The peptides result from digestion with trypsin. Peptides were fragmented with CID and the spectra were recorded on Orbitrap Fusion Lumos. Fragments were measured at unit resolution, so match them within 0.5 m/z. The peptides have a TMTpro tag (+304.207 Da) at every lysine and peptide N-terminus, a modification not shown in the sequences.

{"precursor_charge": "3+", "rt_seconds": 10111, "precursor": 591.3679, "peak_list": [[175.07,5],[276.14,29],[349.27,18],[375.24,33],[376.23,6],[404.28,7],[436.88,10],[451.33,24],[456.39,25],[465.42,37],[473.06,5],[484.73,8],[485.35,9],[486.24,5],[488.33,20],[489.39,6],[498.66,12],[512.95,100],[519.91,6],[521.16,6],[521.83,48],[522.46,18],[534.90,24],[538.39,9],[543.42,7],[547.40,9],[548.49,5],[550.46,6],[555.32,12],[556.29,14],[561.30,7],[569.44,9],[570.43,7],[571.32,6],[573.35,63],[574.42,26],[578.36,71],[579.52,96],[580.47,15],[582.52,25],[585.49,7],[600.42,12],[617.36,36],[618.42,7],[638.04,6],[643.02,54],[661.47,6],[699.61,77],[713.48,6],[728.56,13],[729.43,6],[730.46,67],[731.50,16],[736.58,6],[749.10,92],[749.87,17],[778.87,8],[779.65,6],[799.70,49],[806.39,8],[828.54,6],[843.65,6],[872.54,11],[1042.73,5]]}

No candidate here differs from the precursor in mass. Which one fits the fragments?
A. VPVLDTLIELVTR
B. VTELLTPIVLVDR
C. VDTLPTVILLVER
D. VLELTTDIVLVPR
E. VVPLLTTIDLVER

A, i.e. VPVLDTLIELVTR.

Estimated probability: 99%
Fragment annotation:
ion	m/z
y1	175.07
y2	276.14
y3	375.24
y4	488.33
y5	617.36
y6	730.46
y7	843.65
y8^2	473.06
b1	404.28
b3	600.42
b4	713.48
b5	828.54
b6^2	465.42
b7	1042.73
b7^2	521.83
b8^2	578.36
b9^2	643.02
b10^2	699.61
b11^2	749.10
b12^2	799.70
b6-H2O^2	456.39
b7-H2O^2	512.95
b8-H2O^2	569.44
y4 isotope	489.39
y5 isotope	618.42
y6 isotope	731.50